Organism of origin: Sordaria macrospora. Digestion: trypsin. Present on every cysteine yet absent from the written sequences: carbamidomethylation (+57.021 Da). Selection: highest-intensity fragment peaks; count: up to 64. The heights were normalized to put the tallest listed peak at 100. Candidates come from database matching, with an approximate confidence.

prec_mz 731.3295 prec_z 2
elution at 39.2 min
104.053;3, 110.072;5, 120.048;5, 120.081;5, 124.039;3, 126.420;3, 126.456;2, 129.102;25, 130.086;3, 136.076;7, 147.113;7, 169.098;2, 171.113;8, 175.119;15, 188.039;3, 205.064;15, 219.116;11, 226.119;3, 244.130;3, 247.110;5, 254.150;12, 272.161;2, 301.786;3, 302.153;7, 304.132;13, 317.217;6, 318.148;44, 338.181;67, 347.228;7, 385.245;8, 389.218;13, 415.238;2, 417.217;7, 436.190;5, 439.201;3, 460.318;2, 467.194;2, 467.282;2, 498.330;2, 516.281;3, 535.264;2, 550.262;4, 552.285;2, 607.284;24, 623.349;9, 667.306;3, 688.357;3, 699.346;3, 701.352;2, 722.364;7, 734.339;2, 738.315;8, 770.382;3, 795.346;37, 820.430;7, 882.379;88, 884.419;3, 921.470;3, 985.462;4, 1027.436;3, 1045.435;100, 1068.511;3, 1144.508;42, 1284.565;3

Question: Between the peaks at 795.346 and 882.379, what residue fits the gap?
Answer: Here the gap is 87.033, a match for serine (S) with its residue mass of 87.032.

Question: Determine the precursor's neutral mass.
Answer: A neutral mass of 1460.644 Da follows from (m/z − 1.00728) × 2.

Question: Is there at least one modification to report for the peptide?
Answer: Yes. On the peptide: oxidation on M3.

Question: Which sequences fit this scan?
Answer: IGM(+15.99)VYSGMGPDYR (confidence 0.99)

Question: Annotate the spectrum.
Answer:
Imm-M	104.05
Imm-Y	136.08
b(2)	171.11
y(1)	175.12
int. GM(+15.99)	205.06
int. M(+15.99)V-CO	219.12
int. M(+15.99)V	247.11
b(3)-CH4SO	254.15
int. GM(+15.99)V	304.13
b(3)	318.15
y(2)	338.18
a(4)	389.22
b(4)	417.22
int. GM(+15.99)VY	467.19
b(5)-CH4SO	516.28
y(4)	550.26
y(5)	607.28
b(6)	667.31
y(6)	738.32
y(7)	795.35
y(8)	882.38
y(9)-H2O	1027.44
y(9)	1045.44
y(10)	1144.51
y(12)-CH4SO	1284.57

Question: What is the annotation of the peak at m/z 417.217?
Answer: Ion: b(4). m/z: 417.217. Corresponds to the first 4 residues (IGMV), charge 1+.

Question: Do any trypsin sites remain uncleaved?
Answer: Missed sites: 0.